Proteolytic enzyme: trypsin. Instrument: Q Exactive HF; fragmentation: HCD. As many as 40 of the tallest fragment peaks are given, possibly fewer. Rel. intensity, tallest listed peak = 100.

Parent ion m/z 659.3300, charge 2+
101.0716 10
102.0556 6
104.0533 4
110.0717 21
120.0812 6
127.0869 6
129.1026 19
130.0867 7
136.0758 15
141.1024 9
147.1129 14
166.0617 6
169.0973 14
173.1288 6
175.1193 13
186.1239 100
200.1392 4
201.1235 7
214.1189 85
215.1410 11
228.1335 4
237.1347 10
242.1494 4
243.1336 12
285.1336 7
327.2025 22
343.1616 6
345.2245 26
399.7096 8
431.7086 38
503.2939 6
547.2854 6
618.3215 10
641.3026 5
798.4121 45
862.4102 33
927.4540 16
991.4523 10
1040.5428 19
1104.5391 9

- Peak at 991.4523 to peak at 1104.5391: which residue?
  The difference is 113.0868, which corresponds to leucine or isoleucine (L/I), residue mass 113.0841.

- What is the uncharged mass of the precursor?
  In daltons, 1316.645, from (m/z − 1.00728) × 2.

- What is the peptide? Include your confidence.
  NVIEPM[+15.9949]ASDGLR (confidence 0.99)

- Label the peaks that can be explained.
  186.1239: a2
214.1189: b2
798.4121: y8-64
431.7086: y8(2+)
862.4102: y8
345.2245: y3
327.2025: b3
1040.5428: y10-64
927.4540: y9-64
175.1193: y1
243.1336: int. IE
215.1410: int. IE-28
618.3215: y6
991.4523: y9
1104.5391: y10
399.7096: y8-64(2+)
547.2854: y5
102.0556: E immonium
104.0533: M immonium